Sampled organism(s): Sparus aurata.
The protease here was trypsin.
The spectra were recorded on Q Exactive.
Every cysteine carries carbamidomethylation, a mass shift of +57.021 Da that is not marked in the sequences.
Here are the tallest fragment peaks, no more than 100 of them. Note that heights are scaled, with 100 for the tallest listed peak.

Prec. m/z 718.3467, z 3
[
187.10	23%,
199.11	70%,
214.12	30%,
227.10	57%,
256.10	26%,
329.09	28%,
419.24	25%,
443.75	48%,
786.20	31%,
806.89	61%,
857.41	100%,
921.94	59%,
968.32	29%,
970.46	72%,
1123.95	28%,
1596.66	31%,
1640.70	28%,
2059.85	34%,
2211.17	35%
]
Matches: {"VNPETGYIDYDRLQENAR": "90%"}
Modifications: none
Elemental formula: C92H141N27O33
Share of listed intensity explained: 61%
Protein match: Serine hydroxymethyltransferase (SHMT1, A0A671WIA5)
Location: 176-193
Protein's organism: Sparus aurata
Annotated peaks: y14^2 (857.41) | y16^2 (970.46) | int(PE-CO) (199.11) | y13^2 (806.89) | y15^2 (921.94) | int(PE) (227.10) | y7^2 (443.75) | b2 (214.12)